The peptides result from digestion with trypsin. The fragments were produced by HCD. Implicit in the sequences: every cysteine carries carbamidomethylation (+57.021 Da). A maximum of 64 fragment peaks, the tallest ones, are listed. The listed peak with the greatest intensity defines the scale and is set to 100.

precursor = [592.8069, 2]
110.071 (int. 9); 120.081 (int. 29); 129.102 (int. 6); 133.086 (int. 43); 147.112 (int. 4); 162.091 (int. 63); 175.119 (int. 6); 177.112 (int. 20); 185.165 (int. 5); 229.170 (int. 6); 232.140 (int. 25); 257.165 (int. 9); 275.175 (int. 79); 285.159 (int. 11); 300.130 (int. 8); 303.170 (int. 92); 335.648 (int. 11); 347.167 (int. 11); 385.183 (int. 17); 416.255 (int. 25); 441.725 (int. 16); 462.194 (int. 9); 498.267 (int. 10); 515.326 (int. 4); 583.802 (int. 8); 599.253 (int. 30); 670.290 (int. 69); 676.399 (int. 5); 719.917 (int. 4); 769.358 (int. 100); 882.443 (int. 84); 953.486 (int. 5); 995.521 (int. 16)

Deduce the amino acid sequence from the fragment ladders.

The uncharged mass of the precursor at m/z 592.8069 (2+) is 1183.599 Da.

Here is the y series, read from the C-terminus and starting from water plus a proton (19.018):
y1 175.119: +156.101 = R
y2 232.140: +57.021 = G
y3 347.167: +115.027 = D
y4 462.194: +115.027 = D
y5 599.253: +137.059 = H
y6 670.290: +71.037 = A
y7 769.358: +99.068 = V
y8 882.443: +113.085 = L/I
y9 995.521: +113.078 = L/I
From the last y ion to the whole peptide (MH+): 189.09 = F with the terminal +42.01

The b series is read from the N-terminus and starts from a proton (1.007):
b? 303.170: +302.163 = a gap, not read here
b? 416.255: +113.085 = L/I
b? 515.326: +99.071 = V

The sequence assigned to this spectrum is [Acetyl]-FLIVAHDDGR, and its computed mass is 1183.599 Da. The masses do not tell L from I, so that choice is not read from the ladders.

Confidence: near certain
Labelled peaks: 175.12 is y1; 232.14 is y2; 347.17 is y3; 462.19 is y4; 599.25 is y5; 300.13 is y5++; 670.29 is y6; 335.65 is y6++; 769.36 is y7; 385.18 is y7++; 882.44 is y8; 441.73 is y8++; 995.52 is y9; 498.27 is y9++; 303.17 is b2; 416.26 is b3; 515.33 is b4; 285.16 is b2-H2O; 162.09 is a1; 275.18 is a2; 583.80 is precursor-H2O++; 110.07 is Imm-H; 120.08 is Imm-F